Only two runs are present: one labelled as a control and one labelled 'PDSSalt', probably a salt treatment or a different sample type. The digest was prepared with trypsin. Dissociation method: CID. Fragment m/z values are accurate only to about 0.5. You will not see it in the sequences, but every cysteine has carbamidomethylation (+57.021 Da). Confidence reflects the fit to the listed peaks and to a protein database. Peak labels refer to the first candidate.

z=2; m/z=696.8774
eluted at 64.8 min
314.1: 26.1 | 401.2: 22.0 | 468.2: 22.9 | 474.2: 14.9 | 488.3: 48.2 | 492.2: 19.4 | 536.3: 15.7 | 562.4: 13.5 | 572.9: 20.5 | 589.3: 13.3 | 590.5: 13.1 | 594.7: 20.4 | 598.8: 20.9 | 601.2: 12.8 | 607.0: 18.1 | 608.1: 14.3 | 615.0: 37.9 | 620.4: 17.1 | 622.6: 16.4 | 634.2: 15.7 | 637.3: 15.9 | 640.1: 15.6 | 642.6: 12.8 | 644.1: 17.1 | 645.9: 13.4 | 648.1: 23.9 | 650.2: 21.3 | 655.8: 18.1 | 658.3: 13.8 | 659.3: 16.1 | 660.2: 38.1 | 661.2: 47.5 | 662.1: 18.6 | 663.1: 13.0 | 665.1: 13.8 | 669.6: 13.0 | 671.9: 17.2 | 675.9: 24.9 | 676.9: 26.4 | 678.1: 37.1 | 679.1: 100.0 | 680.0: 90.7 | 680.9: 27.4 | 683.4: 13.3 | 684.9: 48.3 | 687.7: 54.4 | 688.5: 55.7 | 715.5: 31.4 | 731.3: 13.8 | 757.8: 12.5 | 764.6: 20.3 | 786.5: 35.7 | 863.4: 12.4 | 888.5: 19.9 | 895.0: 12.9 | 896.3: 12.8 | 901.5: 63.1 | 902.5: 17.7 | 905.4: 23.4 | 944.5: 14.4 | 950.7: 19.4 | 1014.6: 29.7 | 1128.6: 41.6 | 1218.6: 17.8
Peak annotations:
401.2 y3 +LLR
488.3 y4 +S
715.5 y6 +NL
786.5 y7 +A
901.5 y8 +D
1014.6 y9 +L
1128.6 y10 +N
492.2 b4
905.4 b8
1218.6 b11 +SLL
474.2 b4-H2O
589.3 b5-H2O
660.2 b6-H2O
888.5 b8-NH3
687.7 precursor-H2O 2+
902.5 y8 isotope
Interpretation: TYNLDANLSLLR
Conf.: firm, 99%
Mods: none | Formula: C61H101N17O20 | Calculated monoisotopic mass: 1391.7409 Da | Cleavages seen: 8 of 11 | Precursor neutral mass: 1391.740 Da | Order taken from the database: T1-Y2, N7-L8